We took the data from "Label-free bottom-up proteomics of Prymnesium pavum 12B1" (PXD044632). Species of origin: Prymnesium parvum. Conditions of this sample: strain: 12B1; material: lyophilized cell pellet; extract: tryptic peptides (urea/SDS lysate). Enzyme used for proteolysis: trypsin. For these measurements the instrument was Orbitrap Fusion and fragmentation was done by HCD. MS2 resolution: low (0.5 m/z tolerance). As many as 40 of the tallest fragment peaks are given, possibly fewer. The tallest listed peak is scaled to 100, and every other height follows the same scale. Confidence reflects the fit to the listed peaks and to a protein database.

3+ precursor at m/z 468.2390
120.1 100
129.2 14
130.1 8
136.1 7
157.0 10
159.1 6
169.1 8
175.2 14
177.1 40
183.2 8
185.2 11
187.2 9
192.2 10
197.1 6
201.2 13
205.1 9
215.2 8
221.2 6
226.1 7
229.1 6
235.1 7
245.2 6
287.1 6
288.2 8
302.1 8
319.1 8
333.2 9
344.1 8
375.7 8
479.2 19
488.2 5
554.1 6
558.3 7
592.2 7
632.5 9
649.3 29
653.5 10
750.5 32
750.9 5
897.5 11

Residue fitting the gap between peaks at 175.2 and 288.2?
A difference of 113.0 is observed; it matches leucine or isoleucine (L/I), residue mass 113.1.

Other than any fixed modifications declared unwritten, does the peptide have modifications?
None.

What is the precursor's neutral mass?
It comes to 1401.695 Da, via (m/z − 1.00728) × 3.

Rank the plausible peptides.
GFSDVFPVEHLR - 99%

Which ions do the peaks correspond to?
120.1 is immonium F, 177.1 is a(2), 750.5 is y(6) or b(7), 175.2 is y(1), 897.5 is y(7), 157.0 is y(1)-H2O, 653.5 is y(5) or b(6), 205.1 is b(2), 187.2 is b(2)-H2O, 333.2 is y(8)+++, 375.7 is b(7)++ or y(6)++, 288.2 is y(2), 558.3 is b(10)++, 488.2 is b(5)-H2O